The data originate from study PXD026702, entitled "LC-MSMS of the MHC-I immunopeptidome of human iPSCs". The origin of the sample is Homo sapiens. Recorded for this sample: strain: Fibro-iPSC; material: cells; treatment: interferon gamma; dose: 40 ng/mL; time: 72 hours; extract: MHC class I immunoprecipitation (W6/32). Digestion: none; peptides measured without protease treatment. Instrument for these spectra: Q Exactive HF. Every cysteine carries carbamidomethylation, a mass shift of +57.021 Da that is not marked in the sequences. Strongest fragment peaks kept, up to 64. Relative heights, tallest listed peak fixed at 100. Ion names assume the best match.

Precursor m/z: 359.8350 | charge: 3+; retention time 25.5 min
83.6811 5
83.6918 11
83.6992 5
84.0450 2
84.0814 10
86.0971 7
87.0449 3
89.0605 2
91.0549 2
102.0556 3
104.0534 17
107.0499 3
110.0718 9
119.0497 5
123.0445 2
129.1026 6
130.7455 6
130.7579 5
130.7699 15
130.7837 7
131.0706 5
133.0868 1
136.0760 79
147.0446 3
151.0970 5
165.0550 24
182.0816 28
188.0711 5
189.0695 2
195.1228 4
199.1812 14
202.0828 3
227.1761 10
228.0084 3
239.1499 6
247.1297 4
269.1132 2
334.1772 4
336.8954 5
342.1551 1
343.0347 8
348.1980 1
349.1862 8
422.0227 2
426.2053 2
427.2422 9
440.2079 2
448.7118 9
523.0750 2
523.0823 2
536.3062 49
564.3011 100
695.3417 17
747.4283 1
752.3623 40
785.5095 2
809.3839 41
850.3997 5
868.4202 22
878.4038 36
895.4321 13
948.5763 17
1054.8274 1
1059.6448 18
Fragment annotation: 182.0816 = y1 +Y; 269.1132 = y2 +S; 427.2422 = b4; 564.3011 = b5 +H; 695.3417 = b6 +M; 752.3623 = b7 +G; 809.3839 = b8 +G; 448.7118 = b9++ +S; 239.1499 = b2-NH3; 878.4038 = b9-H2O; 536.3062 = a5; 189.0695 = int. MG; 202.0828 = int. GGS; 104.0534 = imm(M); 110.0718 = imm(H); 136.0760 = imm(Y)
Suggested sequence: RVNGHMGGSY
Probability correct: 99%
Modified residues: none
Theoretical neutral mass: 1076.4822 Da
Organism: Homo sapiens
Measured neutral mass: 1076.483 Da
Order not fixed by the main ion series: R1-G4